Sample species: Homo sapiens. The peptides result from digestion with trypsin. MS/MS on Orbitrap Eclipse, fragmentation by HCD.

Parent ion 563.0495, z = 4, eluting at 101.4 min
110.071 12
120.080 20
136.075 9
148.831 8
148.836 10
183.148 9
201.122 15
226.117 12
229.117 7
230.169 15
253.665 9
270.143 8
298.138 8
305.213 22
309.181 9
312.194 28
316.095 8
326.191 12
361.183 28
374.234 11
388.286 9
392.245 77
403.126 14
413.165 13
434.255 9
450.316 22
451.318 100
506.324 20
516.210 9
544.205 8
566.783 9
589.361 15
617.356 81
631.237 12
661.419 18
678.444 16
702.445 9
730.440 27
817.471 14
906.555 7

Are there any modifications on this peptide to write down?
Yes, list a TMTpro tag on the N-terminus, phosphorylation on S7 and a TMTpro tag on K14.

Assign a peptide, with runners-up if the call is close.
[TMTpro]-SPQISMS[Phospho]DIDLNLK[TMTpro]
Certainty: 95%

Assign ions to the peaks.
y1 at 451.318, y3 at 678.444, y5 at 906.555, b1 at 392.245, b3 at 617.356, b4 at 730.440, b5 at 817.471, y3-NH3 at 661.419, a3 at 589.361, a4 at 702.445, int(IS) at 201.122, int(PQ) at 226.117, int(DI) at 229.117, whole tag at 305.213